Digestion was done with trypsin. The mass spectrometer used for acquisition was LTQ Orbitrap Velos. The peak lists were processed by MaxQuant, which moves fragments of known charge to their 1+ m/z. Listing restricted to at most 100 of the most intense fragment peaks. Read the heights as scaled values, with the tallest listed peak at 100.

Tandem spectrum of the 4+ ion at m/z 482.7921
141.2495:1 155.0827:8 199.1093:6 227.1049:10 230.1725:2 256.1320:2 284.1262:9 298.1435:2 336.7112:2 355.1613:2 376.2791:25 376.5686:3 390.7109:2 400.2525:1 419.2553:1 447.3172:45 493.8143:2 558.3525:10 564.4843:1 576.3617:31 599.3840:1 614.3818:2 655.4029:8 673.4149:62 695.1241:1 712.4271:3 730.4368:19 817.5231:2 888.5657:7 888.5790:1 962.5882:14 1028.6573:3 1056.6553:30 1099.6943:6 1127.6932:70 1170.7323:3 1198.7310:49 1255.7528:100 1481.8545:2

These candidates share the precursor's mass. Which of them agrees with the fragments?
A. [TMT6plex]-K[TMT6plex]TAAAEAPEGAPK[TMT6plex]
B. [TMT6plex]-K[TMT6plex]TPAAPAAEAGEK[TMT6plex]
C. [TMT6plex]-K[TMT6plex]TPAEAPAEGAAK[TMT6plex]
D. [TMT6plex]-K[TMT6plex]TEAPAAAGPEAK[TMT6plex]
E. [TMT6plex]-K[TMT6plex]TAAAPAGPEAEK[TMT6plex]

Candidate D. A count of matched b and y ions gives 3 for A, 2 for B, 4 for C, 12 for D and 3 for E.

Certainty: confident
Interpreted peaks: 155.0827 (GP internal), 199.1093 (PE-CO internal), 227.1049 (PE internal), 230.1725 (whole tag), 284.1262 (GPE internal), 298.1435 (EAP internal), 376.2791 (y1), 447.3172 (y2), 558.3525 (y3-H2O), 576.3617 (y3), 655.4029 (y4-H2O), 673.4149 (y4), 712.4271 (y5-H2O), 730.4368 (y5), 817.5231 (b3), 888.5657 (b4), 1028.6573 (a6), 1056.6553 (b6), 1099.6943 (a7), 1127.6932 (b7), 1170.7323 (a8), 1198.7310 (b8), 1255.7528 (b9), 1481.8545 (b11)